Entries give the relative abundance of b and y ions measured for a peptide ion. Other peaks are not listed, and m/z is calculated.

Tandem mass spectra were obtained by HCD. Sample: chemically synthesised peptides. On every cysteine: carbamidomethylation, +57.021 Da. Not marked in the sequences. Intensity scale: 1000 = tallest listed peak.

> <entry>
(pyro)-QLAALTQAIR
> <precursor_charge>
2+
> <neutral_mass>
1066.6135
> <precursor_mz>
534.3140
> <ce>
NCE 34
Peak m/z	norm. int.	Ion
175.12	160	y1
225.12	40	b2
288.20	70	y2
294.68	20	y5^2
296.16	630	b3
351.22	20	y6^2
359.24	150	y3
367.20	370	b4
480.28	30	b5
487.30	250	y4
581.33	30	b6
588.35	1000	y5
701.43	530	y6
772.47	170	y7
780.43	20	b8
843.50	50	y8

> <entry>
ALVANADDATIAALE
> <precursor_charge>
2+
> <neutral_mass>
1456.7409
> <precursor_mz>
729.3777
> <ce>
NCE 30
Peak m/z	norm. int.	Ion
148.06	540	y1
185.13	630	b2
261.14	1000	y2
284.20	340	b3
332.18	90	y3
355.23	150	b4
403.22	80	y4
469.28	70	b5
540.31	90	b6
655.34	40	b7
770.37	60	b8
841.41	110	b9
942.45	510	b10
1055.54	100	b11
1126.57	100	b12
1197.61	50	b13

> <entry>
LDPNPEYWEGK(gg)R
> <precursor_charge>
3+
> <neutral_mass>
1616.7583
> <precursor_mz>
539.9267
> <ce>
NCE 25
Peak m/z	norm. int.	Ion
175.12	30	y1
229.12	350	b2
237.64	10	y3^2
302.16	10	y4^2
395.20	60	y5^2
417.26	20	y2
440.21	30	b4
474.28	270	y3
476.74	30	y6^2
537.27	20	b5
589.78	440	y8^2
603.32	260	y4
646.80	100	y9^2
666.31	50	b6
695.33	1000	y10^2
752.84	90	y11^2
789.40	140	y5
829.37	50	b7
952.46	100	y6
1015.45	20	b8
1081.51	20	y7
1178.56	220	y8